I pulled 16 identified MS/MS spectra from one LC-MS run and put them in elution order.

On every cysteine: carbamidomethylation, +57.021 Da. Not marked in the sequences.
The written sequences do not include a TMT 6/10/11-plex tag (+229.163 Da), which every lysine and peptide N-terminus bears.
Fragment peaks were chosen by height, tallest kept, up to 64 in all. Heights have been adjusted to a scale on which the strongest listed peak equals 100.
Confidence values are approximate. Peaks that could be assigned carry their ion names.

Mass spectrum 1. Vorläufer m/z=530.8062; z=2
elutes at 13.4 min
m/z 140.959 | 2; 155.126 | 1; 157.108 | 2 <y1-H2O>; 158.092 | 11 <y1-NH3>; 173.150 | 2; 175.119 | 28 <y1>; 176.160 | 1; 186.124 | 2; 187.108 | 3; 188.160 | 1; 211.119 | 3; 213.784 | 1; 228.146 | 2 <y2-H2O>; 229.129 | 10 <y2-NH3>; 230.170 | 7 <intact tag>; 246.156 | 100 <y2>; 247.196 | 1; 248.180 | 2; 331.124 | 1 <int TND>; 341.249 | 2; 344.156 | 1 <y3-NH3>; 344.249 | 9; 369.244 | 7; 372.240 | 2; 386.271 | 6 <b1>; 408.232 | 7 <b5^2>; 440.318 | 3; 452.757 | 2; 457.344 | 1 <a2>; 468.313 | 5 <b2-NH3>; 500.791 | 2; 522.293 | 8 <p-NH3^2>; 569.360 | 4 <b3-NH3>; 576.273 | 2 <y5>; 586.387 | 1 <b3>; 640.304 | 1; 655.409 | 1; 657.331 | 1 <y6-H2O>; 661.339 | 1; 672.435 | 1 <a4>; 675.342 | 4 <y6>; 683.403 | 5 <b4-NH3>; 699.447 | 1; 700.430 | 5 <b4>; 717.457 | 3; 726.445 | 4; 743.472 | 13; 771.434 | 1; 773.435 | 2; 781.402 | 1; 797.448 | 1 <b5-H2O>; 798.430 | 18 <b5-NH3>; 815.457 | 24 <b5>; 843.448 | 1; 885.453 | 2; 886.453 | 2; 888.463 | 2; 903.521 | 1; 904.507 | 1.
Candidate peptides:
1) RVTNDAR, 0.99
PTMs: only the fixed ones
Backbone bonds with an ion: 6 of 6

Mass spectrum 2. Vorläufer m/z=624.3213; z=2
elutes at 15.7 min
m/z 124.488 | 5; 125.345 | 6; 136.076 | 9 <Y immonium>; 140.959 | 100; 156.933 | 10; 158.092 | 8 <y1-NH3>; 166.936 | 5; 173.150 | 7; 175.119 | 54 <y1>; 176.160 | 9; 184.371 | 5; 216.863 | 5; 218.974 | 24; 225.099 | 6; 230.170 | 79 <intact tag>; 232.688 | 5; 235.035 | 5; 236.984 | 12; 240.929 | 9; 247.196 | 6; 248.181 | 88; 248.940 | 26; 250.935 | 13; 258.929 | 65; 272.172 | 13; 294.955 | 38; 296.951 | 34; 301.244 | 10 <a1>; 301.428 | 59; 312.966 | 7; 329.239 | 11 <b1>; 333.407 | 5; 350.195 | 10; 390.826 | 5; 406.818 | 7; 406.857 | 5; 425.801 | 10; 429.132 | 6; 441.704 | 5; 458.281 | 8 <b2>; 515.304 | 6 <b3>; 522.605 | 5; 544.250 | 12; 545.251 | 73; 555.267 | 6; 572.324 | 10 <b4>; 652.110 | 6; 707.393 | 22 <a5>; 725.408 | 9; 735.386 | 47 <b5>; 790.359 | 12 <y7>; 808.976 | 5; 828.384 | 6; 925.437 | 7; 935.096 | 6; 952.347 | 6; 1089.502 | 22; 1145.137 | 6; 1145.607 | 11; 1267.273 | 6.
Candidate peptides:
1) VEGGYHSNR, 0.98
PTMs: only the fixed ones
Backbone bonds with an ion: 6 of 8

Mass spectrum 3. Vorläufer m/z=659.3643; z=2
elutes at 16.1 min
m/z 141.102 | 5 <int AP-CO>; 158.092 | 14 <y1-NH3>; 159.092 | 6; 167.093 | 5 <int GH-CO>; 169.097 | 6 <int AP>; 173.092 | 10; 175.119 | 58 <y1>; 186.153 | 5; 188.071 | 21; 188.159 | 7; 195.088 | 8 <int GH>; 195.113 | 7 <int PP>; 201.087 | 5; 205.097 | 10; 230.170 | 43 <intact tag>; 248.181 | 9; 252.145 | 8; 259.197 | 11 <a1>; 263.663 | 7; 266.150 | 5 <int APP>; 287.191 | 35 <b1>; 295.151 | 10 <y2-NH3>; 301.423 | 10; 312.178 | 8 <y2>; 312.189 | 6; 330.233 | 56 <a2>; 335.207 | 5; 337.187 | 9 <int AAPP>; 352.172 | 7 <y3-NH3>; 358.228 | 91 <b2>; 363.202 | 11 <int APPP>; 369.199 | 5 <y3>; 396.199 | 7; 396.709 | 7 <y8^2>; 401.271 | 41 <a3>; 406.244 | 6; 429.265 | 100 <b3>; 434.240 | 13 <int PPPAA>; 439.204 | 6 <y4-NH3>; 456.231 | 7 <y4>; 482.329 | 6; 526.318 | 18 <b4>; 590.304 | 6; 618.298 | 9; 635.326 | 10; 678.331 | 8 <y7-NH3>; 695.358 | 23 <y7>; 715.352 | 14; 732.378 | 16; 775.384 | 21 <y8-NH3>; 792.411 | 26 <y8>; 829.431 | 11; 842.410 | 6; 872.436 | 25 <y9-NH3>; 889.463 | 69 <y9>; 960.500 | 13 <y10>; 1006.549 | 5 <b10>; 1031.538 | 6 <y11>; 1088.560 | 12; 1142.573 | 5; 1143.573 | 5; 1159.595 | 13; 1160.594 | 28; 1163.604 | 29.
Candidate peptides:
1) GAAPPPAASGHR, 0.99
PTMs: only the fixed ones
Backbone bonds with an ion: 9 of 11

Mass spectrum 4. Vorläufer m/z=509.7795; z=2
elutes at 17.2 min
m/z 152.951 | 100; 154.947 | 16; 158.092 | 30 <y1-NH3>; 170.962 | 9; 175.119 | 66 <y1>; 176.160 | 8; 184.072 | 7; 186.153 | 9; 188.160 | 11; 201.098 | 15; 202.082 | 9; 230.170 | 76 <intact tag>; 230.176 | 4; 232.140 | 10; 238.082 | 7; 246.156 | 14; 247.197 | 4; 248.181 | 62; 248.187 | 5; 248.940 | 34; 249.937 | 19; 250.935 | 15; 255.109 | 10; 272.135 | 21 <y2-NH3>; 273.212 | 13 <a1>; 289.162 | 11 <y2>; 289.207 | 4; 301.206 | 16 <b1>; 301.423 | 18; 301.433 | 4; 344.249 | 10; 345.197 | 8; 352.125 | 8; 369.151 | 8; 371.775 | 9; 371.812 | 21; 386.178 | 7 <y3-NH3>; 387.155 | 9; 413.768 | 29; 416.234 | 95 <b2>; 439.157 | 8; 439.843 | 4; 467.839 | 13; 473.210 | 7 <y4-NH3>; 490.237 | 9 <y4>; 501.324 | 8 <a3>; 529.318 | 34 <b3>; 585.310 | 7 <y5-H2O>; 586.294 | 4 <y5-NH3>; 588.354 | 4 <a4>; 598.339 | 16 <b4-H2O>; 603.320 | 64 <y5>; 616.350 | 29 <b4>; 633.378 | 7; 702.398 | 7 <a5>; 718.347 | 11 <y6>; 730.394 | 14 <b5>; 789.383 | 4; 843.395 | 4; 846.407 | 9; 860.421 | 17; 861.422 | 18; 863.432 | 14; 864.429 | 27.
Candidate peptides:
1) ADLSNNR, 0.99
PTMs: only the fixed ones
Backbone bonds with an ion: 6 of 6

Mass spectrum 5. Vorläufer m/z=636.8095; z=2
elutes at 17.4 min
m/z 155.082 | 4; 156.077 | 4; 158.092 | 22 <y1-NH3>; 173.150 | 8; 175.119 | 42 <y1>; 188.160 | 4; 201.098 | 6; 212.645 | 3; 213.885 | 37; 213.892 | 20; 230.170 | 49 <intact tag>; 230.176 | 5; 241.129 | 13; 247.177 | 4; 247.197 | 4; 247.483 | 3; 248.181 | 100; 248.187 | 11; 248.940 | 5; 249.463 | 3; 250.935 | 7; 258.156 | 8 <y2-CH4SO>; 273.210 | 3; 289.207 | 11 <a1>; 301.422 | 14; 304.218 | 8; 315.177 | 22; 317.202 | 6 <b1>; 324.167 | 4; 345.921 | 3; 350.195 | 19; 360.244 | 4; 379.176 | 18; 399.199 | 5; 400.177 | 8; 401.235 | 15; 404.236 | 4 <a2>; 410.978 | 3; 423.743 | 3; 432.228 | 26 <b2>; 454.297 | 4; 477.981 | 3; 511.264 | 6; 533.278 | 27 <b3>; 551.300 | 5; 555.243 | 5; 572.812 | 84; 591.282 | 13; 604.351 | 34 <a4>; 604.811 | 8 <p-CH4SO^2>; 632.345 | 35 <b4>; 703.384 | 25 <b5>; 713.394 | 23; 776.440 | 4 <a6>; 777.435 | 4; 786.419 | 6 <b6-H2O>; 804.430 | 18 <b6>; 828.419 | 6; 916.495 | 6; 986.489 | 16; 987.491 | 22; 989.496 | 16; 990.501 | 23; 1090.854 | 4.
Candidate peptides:
1) SDTVATM(ox)M(ox)R, 0.99
PTMs: oxidation on M7 and oxidation on M8
Backbone bonds with an ion: 7 of 8

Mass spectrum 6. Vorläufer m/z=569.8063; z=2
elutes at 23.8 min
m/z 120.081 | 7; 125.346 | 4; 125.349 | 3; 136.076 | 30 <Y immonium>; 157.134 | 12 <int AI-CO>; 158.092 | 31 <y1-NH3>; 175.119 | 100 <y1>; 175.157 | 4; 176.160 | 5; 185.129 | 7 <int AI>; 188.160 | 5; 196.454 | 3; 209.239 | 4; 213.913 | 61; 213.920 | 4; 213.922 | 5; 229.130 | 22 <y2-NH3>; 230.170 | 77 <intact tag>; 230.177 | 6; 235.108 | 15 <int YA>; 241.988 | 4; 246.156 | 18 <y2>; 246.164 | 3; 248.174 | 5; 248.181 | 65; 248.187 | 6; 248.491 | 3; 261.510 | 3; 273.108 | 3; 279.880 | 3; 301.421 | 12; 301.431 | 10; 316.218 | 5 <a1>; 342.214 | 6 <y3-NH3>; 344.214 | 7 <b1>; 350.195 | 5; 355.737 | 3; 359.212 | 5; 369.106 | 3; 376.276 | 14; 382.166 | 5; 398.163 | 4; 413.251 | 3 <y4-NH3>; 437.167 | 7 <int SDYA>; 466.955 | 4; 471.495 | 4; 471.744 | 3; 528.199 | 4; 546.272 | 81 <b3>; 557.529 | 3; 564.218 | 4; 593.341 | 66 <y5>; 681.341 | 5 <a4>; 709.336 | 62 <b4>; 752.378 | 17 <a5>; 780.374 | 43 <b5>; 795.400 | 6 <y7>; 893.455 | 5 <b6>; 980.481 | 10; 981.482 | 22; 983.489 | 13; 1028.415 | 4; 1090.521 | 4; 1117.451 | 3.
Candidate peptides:
1) NSDYAIAR, 0.99
PTMs: only the fixed ones
Backbone bonds with an ion: 6 of 7

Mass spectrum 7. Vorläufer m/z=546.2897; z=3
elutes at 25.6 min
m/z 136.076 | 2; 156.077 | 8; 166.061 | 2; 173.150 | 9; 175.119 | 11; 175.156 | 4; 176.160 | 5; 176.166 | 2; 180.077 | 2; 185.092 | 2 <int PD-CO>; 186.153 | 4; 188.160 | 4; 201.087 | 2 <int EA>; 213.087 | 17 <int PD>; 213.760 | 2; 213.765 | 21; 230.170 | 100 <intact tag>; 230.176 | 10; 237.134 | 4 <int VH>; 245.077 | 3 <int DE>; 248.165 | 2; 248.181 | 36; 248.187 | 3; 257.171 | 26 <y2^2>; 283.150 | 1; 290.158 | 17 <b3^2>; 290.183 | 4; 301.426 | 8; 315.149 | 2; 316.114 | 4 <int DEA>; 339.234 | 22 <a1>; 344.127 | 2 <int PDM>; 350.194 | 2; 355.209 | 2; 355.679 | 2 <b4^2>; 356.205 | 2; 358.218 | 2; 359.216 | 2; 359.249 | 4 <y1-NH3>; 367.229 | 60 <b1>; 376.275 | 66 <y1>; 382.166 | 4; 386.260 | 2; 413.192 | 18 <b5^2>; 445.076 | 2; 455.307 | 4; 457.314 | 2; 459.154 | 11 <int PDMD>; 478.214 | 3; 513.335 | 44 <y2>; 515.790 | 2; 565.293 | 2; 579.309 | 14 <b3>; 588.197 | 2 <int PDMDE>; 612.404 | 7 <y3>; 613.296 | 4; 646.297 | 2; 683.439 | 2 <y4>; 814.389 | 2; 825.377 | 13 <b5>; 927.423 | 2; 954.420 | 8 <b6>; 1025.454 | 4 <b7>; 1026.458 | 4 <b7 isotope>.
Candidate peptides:
1) HPDMDEAVHK, 0.99
PTMs: only the fixed ones
Backbone bonds with an ion: 8 of 9

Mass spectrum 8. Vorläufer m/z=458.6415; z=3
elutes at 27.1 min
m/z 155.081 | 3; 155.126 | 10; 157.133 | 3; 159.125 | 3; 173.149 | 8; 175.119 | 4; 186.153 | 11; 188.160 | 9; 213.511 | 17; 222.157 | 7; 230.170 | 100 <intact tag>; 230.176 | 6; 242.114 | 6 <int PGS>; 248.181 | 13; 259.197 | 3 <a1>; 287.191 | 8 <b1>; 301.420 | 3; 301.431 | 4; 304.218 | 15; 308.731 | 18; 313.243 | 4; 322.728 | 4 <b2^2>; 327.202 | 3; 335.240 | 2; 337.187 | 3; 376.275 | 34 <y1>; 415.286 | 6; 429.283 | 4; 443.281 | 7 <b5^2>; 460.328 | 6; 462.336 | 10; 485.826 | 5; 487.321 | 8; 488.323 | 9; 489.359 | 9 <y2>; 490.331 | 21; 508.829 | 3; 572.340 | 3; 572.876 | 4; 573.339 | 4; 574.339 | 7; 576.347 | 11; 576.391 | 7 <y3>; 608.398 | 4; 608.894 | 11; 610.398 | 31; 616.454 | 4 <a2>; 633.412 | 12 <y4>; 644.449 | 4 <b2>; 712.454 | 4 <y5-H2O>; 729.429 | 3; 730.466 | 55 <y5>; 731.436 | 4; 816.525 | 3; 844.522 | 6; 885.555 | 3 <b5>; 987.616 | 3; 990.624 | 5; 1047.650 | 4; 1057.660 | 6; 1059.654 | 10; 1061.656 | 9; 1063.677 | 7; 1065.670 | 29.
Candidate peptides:
1) GKPGSIK, 0.99
PTMs: only the fixed ones
Backbone bonds with an ion: 6 of 6

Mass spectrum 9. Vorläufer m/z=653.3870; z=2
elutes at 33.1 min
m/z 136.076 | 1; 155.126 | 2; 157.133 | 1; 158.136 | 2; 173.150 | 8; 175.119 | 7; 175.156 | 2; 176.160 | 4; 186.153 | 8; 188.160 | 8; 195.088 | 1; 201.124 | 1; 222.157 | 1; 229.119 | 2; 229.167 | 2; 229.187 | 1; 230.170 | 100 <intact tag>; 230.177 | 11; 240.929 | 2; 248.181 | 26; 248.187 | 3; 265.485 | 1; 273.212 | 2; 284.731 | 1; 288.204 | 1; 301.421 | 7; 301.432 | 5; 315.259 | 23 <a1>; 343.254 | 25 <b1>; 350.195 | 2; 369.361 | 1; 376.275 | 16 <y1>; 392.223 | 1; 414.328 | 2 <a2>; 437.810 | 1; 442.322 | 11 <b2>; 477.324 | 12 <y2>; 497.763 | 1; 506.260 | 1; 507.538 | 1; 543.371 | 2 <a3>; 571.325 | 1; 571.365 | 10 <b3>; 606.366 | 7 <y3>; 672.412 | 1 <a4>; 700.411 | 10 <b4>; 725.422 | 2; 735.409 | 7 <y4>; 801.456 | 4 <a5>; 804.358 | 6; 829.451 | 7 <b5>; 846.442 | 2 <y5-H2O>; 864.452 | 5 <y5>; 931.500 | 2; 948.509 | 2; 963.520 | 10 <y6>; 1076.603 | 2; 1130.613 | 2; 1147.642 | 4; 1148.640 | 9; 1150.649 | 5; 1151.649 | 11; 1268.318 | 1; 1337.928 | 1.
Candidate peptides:
1) IVEEETK, 0.99
PTMs: only the fixed ones
Backbone bonds with an ion: 6 of 6

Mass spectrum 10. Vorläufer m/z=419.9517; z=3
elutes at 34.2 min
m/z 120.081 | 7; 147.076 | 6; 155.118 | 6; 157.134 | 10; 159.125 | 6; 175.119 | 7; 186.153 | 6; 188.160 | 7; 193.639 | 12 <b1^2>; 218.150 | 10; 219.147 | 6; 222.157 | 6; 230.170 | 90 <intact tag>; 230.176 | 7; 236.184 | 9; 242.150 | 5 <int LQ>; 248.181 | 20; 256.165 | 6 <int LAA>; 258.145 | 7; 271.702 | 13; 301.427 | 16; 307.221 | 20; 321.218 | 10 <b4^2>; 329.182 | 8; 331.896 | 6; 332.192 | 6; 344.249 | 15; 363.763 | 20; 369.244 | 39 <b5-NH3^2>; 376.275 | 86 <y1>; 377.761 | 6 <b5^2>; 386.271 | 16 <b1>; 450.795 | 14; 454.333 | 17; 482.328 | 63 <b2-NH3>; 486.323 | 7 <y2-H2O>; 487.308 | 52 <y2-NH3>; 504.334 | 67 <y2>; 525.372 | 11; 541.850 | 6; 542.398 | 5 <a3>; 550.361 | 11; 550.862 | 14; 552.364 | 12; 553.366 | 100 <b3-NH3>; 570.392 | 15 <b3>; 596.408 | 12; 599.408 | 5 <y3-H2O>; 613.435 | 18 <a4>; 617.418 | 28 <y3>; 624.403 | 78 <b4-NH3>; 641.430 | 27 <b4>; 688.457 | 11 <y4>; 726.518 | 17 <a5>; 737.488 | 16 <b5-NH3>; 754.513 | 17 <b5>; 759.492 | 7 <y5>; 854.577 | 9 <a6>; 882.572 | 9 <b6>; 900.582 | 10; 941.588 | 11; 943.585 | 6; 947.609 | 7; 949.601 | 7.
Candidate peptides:
1) RLAALQK, 0.99
PTMs: only the fixed ones
Backbone bonds with an ion: 6 of 6

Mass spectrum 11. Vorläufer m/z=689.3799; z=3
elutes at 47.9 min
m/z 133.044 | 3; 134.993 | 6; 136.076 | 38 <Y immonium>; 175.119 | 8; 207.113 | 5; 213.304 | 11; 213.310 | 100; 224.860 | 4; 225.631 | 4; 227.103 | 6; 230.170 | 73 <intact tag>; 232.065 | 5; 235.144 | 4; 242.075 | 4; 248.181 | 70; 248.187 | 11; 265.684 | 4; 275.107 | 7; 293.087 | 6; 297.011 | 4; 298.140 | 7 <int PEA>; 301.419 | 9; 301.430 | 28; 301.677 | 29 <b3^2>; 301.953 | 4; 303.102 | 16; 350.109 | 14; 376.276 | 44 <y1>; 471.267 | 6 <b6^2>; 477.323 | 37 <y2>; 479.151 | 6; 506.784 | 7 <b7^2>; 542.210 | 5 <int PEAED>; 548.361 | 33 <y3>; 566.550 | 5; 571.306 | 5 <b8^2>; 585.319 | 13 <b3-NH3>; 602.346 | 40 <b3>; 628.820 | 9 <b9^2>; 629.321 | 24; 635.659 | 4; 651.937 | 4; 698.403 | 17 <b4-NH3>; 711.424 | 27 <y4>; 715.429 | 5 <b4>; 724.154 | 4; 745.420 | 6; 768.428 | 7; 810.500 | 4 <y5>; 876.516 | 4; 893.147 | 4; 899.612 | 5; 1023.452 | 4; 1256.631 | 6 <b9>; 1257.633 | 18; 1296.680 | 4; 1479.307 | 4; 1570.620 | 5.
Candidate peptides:
1) RTDIPEAEDVYATK, 0.99
PTMs: only the fixed ones
Backbone bonds with an ion: 10 of 13

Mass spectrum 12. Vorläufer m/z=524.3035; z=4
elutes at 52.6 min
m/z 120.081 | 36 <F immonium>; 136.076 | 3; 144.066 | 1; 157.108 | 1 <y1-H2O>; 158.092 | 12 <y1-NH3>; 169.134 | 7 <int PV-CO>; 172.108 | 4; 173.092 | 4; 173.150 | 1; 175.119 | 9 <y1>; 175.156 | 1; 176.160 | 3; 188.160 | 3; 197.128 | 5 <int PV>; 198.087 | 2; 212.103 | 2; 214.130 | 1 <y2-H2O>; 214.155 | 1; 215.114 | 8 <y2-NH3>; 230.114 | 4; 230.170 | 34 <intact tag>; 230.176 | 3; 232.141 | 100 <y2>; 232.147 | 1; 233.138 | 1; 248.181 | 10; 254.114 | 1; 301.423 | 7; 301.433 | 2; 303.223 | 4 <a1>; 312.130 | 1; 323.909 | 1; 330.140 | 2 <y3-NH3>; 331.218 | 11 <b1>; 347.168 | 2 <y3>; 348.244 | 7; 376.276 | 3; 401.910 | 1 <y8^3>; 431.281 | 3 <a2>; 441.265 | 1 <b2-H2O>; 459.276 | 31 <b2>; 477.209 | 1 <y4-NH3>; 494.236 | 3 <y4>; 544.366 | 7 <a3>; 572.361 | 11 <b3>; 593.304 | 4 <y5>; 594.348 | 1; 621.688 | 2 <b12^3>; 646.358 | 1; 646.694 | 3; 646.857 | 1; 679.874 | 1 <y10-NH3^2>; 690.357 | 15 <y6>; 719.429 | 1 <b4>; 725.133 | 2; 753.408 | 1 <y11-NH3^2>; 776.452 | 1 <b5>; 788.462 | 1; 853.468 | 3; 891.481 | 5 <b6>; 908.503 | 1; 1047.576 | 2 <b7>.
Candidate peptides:
1) TQIFGDRKPVFDGR, 0.99
PTMs: only the fixed ones
Backbone bonds with an ion: 13 of 13

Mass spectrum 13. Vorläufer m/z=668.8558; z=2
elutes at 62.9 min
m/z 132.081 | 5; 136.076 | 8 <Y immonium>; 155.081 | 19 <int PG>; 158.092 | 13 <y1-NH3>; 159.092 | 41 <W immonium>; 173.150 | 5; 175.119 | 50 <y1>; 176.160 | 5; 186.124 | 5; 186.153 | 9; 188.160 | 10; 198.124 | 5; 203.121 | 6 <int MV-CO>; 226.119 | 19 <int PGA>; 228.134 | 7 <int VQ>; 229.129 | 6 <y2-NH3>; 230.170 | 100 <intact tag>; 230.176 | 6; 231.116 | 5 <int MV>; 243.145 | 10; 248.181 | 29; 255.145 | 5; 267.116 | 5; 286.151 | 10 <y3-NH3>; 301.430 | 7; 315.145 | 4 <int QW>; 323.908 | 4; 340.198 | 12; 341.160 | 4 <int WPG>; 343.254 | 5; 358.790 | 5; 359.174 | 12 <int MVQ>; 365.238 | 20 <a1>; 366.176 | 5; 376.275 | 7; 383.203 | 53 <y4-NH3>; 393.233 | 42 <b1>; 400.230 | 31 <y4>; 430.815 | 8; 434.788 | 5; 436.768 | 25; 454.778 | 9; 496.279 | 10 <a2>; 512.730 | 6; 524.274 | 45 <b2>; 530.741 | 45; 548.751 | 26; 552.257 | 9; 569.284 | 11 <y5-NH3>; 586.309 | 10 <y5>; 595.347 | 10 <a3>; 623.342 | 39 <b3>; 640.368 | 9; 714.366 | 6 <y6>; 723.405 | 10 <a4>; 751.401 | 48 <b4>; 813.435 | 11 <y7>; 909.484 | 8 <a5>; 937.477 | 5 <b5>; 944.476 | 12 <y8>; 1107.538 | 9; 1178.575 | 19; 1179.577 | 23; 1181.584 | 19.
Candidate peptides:
1) YMVQWPGAR, 0.99
PTMs: only the fixed ones
Backbone bonds with an ion: 6 of 8

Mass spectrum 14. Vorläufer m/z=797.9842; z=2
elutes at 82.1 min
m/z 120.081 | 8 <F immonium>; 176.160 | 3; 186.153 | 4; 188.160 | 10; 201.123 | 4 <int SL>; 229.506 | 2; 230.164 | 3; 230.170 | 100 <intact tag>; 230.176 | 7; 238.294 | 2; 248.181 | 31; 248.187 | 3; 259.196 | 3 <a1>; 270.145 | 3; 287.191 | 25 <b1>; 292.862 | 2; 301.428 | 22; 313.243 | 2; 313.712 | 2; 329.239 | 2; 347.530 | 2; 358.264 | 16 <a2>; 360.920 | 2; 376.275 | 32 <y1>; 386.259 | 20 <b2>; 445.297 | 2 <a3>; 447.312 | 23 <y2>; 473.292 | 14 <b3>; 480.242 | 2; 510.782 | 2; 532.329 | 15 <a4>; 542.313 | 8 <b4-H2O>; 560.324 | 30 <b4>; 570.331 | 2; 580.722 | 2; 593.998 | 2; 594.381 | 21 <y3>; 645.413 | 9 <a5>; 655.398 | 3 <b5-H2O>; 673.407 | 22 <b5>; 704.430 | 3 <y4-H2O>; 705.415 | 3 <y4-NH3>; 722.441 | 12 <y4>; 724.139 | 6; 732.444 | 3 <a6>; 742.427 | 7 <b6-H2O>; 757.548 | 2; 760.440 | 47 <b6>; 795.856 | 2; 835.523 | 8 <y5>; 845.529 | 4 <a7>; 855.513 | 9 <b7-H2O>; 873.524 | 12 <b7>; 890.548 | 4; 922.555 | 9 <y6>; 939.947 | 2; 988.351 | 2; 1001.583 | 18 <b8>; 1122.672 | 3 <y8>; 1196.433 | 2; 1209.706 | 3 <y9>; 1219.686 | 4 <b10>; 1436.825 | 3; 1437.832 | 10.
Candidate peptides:
1) GVSSLSIQFAK, 0.99
PTMs: only the fixed ones
Backbone bonds with an ion: 10 of 10

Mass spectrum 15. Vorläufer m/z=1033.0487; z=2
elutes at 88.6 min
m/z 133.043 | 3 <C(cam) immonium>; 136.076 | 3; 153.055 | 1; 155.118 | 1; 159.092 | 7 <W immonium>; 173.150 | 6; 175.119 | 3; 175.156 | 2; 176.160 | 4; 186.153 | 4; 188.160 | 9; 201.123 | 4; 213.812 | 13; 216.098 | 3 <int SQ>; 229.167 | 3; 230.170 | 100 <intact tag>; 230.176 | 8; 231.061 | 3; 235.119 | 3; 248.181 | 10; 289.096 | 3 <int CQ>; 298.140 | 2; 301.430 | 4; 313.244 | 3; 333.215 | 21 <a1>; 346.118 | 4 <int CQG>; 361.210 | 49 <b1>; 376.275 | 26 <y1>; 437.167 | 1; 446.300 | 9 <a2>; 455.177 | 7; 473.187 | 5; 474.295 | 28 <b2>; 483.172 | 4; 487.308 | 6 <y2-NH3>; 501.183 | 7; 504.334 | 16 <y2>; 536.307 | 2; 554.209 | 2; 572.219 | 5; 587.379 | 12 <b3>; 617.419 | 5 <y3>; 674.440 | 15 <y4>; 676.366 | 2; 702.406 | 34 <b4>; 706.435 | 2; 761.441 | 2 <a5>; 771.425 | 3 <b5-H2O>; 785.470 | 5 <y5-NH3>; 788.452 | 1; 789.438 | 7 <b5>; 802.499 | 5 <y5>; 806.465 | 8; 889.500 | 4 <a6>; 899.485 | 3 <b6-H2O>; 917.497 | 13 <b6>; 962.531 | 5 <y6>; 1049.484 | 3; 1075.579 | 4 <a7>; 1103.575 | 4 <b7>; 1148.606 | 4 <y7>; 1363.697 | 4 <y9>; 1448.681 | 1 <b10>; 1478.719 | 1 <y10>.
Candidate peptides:
1) MILDSQWCQGLQK, 0.90
PTMs: only the fixed ones
Backbone bonds with an ion: 12 of 12

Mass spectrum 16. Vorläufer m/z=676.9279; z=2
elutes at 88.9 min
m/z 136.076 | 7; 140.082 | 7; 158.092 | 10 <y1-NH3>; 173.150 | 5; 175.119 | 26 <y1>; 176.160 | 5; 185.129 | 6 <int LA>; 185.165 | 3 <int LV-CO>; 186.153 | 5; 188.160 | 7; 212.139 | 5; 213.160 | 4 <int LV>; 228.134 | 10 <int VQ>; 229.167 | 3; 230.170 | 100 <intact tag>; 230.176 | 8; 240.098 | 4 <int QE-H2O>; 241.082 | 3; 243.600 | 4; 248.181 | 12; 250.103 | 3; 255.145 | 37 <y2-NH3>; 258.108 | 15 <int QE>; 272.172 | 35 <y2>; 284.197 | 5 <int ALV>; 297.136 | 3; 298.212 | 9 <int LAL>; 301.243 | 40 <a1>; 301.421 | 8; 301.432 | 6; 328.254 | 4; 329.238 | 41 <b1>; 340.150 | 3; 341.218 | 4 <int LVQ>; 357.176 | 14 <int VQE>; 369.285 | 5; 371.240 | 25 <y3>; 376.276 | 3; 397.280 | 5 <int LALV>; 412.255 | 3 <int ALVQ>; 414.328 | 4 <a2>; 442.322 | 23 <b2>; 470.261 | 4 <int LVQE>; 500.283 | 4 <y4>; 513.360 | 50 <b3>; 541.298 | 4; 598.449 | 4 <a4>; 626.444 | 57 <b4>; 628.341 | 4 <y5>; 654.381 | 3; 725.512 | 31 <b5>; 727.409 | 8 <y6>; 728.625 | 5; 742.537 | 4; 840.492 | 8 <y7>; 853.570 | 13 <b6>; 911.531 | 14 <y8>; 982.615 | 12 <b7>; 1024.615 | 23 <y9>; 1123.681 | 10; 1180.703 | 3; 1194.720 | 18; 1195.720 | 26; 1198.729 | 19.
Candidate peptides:
1) VLALVQEVPR, 0.99
PTMs: only the fixed ones
Backbone bonds with an ion: 9 of 9

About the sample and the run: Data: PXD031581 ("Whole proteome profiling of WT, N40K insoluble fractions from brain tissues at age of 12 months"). The sample was taken from Mus musculus. The sample: run type: fraction series; material: hippocampus; time: 12 months of age; extract: RIPA-insoluble fraction (8 M urea, 2% SDS); tmt mix: wild type and N40K transgenic; fraction: 28. Proteins were digested with trypsin. Spectra were recorded on Q Exactive HF using HCD fragmentation.